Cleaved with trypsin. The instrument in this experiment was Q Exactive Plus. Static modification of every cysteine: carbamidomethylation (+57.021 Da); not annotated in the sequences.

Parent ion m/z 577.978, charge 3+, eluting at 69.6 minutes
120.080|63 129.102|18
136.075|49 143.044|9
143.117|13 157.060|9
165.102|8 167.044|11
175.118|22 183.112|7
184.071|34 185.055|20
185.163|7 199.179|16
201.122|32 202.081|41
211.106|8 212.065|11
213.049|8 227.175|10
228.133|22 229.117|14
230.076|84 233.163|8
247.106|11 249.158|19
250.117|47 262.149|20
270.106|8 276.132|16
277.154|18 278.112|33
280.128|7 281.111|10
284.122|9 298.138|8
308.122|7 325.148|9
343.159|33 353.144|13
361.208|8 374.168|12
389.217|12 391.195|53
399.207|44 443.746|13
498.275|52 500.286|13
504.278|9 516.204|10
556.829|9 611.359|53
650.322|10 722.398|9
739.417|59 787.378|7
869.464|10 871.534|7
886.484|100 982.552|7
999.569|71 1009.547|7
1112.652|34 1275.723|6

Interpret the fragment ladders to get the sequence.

The precursor at m/z 577.978, charge 3+, has a neutral mass of 1730.912 Da.

y series, read from the C-terminus, starting from water plus a proton (19.018):
y1 175.118: +156.100 = R
y2 262.149: +87.031 = S
y3 399.207: +137.058 = H
y4 498.275: +99.068 = V
y5 611.359: +113.084 = L/I
y6 739.417: +128.058 = Q
y7 886.484: +147.067 = F
y8 999.569: +113.085 = L/I
y9 1112.652: +113.083 = L/I
y10 1275.723: +163.071 = Y
Whole peptide (MH+) minus the last y ion: 456.20 = a gap of unknown composition

Take a proton (1.007) as the start and read the b series from the N-terminus:
b2 230.076: +229.069 = a gap consistent with D + N
b3 343.159: +113.083 = L/I

Joining the ladders at b 343.159 and y 1275.723: 114.04 = N

Partial sequence: [229.069]LNYLLFQLVHSR. I and L are not distinguished.

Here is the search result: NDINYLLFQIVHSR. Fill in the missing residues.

Gap 229.069 -> ND (229.070)
The peptide's calculated mass is 1730.910 Da.

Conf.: firm
Identified fragments: 175.12 is y1, 262.15 is y2, 399.21 is y3, 498.28 is y4, 611.36 is y5, 739.42 is y6, 886.48 is y7, 443.75 is y7 2+, 999.57 is y8, 500.29 is y8 2+, 1112.65 is y9, 556.83 is y9 2+, 1275.72 is y10, 230.08 is b2, 343.16 is b3, 361.21 is y6-H2O 2+, 869.46 is y7-NH3, 212.07 is b2-H2O, 213.05 is b2-NH3, 325.15 is b3-H2O, 202.08 is a2, 199.18 is internal LL-CO, 201.12 is internal DI-CO, 227.18 is internal LL, 228.13 is internal IN, 229.12 is internal DI, 249.16 is internal YL-CO, 250.12 is internal NY-CO, 276.13 is internal FQ, 277.15 is internal YL, 278.11 is internal NY, 389.22 is internal LFQ, 391.20 is internal INY, 504.28 is internal INYL, 120.08 is F immonium, 136.08 is Y immonium